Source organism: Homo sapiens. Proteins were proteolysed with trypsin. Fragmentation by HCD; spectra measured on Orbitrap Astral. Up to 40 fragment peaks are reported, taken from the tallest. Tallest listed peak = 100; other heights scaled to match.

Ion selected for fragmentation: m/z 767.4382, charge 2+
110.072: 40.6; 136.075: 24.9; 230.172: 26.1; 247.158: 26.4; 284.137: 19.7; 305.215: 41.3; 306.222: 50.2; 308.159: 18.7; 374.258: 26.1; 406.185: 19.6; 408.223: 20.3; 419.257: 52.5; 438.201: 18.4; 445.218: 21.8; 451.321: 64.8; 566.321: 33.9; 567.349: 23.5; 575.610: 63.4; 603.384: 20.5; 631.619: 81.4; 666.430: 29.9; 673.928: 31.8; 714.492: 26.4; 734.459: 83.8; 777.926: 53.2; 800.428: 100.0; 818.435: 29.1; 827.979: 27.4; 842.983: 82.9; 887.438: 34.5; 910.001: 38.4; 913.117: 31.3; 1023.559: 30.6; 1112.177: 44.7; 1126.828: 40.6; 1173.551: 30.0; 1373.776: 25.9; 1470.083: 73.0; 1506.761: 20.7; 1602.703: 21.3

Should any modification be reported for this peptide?
Yes. To report: a TMTpro tag on the N-terminus and a TMTpro tag on K8.

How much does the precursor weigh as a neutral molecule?
1532.862 Da, calculated as (m/z − 1.00728) × 2.

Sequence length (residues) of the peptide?
A total of 8 residues.

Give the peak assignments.
451.321,y1
734.459,y3
419.257,b2
566.321,b3
800.428,b5
305.215,cleaved tag

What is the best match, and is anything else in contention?
(tmtpro)-GGFFSPWK(tmtpro)
Conf.: 0.90